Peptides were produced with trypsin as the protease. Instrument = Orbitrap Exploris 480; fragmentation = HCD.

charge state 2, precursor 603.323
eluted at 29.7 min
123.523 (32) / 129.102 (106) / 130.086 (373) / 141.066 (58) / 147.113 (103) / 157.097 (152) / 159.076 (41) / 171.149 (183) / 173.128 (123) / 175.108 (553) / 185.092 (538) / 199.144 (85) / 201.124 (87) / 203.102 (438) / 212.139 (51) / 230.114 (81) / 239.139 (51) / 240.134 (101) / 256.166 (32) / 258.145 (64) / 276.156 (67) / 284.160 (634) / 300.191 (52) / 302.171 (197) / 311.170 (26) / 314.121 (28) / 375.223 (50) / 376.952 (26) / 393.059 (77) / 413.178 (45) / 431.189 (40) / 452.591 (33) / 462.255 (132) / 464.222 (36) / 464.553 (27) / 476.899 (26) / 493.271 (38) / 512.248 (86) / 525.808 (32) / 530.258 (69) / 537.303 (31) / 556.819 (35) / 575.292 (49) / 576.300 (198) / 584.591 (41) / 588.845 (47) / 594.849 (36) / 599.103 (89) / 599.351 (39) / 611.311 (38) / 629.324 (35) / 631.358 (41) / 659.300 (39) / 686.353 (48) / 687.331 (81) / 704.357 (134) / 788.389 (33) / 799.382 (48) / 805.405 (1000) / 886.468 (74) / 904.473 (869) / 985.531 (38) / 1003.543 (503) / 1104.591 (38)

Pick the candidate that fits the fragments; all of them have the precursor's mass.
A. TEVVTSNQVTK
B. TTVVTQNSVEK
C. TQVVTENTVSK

Chosen: B (TTVVTQNSVEK). In terms of matched b and y ions, the counts are 2 for A, 12 for B and 3 for C.

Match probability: 99%
Assigned peaks: {"y1-H2O": 129.102, "y1-NH3": 130.086, "y1": 147.113, "internal-VV-CO": 171.149, "internal-TV-CO": 173.128, "a2": 175.108, "b2-H2O": 185.092, "internal-VV": 199.144, "internal-TV": 201.124, "b2": 203.102, "internal-TQ": 230.114, "y2-H2O": 258.145, "y2": 276.156, "b3-H2O": 284.160, "internal-TVV": 300.191, "b3": 302.171, "y3": 375.223, "internal-TQNS": 431.189, "y4": 462.255, "y9-H2O 2+": 493.271, "y5": 576.300, "y6-H2O": 686.353, "y6-NH3": 687.331, "y6": 704.357, "y7": 805.405, "y8-H2O": 886.468, "y8": 904.473, "y9-H2O": 985.531, "y9": 1003.543, "y10": 1104.591}